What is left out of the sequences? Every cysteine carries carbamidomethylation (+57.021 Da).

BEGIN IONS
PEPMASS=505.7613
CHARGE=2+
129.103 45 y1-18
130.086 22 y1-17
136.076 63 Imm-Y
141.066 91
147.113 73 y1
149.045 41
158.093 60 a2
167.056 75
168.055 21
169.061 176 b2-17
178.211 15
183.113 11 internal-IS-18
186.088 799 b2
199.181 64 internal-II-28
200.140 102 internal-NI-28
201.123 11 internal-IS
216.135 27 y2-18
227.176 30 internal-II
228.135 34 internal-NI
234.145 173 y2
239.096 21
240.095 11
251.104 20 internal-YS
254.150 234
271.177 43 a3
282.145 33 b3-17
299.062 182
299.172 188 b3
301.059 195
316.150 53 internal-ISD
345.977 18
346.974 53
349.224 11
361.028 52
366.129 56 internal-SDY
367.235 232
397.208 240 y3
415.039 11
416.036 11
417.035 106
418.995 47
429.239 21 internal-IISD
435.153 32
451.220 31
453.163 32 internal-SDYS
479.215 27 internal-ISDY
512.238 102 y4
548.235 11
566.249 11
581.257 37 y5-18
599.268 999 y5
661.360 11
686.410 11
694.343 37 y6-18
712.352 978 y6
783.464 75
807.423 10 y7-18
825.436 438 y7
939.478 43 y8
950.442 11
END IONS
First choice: ANIISDYSK, probability 99%
PTMs: none; Theoretical neutral mass: 1009.5080 Da; Precursor mass error: +0.0 ppm; Share of listed intensity explained: 76%; Protein's organism: Trichoplusia ni; Residues whose order the peaks leave open: none

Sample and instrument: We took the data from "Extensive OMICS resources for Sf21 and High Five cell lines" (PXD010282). Organisms in this study: Spodoptera frugiperda and Trichoplusia ni. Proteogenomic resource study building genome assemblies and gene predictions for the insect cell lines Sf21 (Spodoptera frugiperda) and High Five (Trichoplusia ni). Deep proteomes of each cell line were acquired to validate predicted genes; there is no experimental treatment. Conditions of this sample: strain: High Five; material: cells; extract: tryptic peptides, high pH reversed-phase prefractionated; method: MaxQuant Andromeda peak list, HCD FTMS. The protease used was trypsin. Multiply charged fragments may be listed at their singly charged m/z, since the data were charge-deconvoluted.